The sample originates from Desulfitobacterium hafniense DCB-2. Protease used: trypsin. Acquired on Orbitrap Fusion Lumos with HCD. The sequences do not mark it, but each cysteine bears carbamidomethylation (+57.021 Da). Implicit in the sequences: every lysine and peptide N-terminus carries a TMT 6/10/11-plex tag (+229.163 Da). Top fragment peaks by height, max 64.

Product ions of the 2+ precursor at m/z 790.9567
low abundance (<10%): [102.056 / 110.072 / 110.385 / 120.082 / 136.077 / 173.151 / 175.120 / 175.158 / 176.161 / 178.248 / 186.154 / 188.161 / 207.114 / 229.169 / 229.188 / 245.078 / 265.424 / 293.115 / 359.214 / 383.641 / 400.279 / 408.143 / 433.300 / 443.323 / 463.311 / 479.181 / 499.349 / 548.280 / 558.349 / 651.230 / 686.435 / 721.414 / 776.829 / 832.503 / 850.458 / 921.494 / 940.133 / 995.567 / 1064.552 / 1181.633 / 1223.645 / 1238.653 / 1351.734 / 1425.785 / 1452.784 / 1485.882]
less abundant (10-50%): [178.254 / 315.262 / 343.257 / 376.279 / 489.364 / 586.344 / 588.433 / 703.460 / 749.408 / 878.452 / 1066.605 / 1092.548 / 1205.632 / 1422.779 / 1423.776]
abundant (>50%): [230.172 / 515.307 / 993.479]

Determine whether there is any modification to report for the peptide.
Nope.

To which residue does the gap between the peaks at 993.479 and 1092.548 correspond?
Subtraction gives 99.069, which matches the residue mass of valine (V) (99.068).

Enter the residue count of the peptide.
It contains 10 residues.

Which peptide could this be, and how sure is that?
LGDAYEDVIK
Estimated confidence: 99%
Also possible: n/a

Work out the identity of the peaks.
{"imm(E)": 102.06, "imm(Y)": 136.08, "whole tag": 230.17, "internal ED": 245.08, "internal YE": 293.12, "a1": 315.26, "b1": 343.26, "y1": 376.28, "b2": 400.28, "internal YED": 408.14, "internal DAYE": 479.18, "y2": 489.36, "b3": 515.31, "a4": 558.35, "b4": 586.34, "y3": 588.43, "y4-NH3": 686.44, "y4": 703.46, "a5": 721.41, "b5": 749.41, "y5": 832.50, "a6": 850.46, "b6": 878.45, "b7": 993.48, "y6": 995.57, "a8": 1064.55, "y7": 1066.61, "b8": 1092.55, "y8": 1181.63, "b9": 1205.63, "y9": 1238.65}

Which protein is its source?
Prokaryotic membrane lipoprotein lipid attachment site profile (Dhaf_1643, B8FPG4), residues 357 to 366.

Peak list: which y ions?
y1, y2, y3, y4, y5, y6, y7, y8 and y9.

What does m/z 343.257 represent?
The ion at m/z 343.257 is b1, corresponding to the first residue (L), charge 1+.